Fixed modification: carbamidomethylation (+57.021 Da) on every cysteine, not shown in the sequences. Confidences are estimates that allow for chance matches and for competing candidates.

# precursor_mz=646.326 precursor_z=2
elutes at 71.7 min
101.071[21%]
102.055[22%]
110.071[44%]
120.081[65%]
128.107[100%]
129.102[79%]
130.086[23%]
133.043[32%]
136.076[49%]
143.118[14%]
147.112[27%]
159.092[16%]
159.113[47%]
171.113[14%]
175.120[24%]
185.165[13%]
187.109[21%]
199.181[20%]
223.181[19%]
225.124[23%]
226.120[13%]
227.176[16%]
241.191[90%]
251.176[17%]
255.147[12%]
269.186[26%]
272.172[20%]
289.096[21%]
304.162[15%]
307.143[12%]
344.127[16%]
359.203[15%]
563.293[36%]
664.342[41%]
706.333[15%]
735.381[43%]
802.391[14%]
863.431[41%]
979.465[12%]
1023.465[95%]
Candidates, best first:
1. (+42.01)-LICQATGFSPR: fair
Neutral mass: 1290.637 Da
Interpreted peaks:
| m/z | ion |
|---|---|
| 128.11 | a1 |
| 1023.47 | y9 |
| 241.19 | a2 |
| 120.08 | F immonium |
| 735.38 | y7 |
| 863.43 | y8 |
| 664.34 | y6 |
| 563.29 | y5 |
| 133.04 | C(cam) immonium |
| 269.19 | b2 |
| 175.12 | y1 |
| 101.07 | Q immonium |
| 289.10 | int. CQ |
| 272.17 | y2 |
| 251.18 | b2-H2O |
| 359.20 | y3 |
| 255.15 | y2-NH3 |

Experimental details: The sample was sourced from Homo sapiens. Conditions of this sample: material: wound fluid; clinical group: fingertip amputation wound; treatment: silicone finger cap. Digestion enzyme: trypsin. The data come from Q Exactive HF.